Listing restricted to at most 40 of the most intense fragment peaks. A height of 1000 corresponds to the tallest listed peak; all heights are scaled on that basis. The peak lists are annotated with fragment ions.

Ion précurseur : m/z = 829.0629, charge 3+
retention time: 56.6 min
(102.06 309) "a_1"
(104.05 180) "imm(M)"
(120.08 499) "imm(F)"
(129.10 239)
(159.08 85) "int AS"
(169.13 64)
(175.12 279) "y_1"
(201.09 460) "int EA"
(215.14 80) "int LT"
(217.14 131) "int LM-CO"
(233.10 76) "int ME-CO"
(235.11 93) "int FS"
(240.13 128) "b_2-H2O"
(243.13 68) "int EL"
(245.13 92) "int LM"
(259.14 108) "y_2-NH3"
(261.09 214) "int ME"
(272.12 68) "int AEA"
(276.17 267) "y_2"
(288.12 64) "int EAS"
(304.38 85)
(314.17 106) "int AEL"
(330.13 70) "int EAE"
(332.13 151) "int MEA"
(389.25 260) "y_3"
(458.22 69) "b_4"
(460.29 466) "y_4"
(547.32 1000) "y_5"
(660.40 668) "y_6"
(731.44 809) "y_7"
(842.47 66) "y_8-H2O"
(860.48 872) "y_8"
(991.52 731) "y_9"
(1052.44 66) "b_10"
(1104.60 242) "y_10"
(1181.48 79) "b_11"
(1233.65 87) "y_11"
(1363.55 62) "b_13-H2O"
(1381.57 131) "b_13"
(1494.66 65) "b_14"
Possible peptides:
1) EKEASDFSSAEAELMEALSALTR, firm
PTMs: none | Chemical formula: C104H169N27O41S | Calculated monoisotopic mass: 2484.1690 Da | Precursor mass error: -0.9 ppm | Intensity explained: 96% | Cleavages seen: 14 of 22 | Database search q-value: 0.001 | Precursor neutral mass: 2484.167 Da

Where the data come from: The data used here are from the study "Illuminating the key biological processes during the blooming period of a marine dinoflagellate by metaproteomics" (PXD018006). The sample was sourced from Prorocentrum donghaiense. Metaproteomic comparison of field-collected cells of the bloom-forming marine dinoflagellate Prorocentrum donghaiense at non-bloom, mid-bloom and late-bloom stages, asking how high biomass growth is sustained under low CO2 and inorganic nutrients. The deposited runs appear to be high-pH fractions of peptide samples. Recorded for this sample: material: cells (field phytoplankton); setting: coastal sea, dinoflagellate bloom area; extract: tryptic peptides, high-pH reversed-phase fraction. Proteolysis was carried out with trypsin. The spectra come from Q Exactive HF, and fragmentation was by HCD.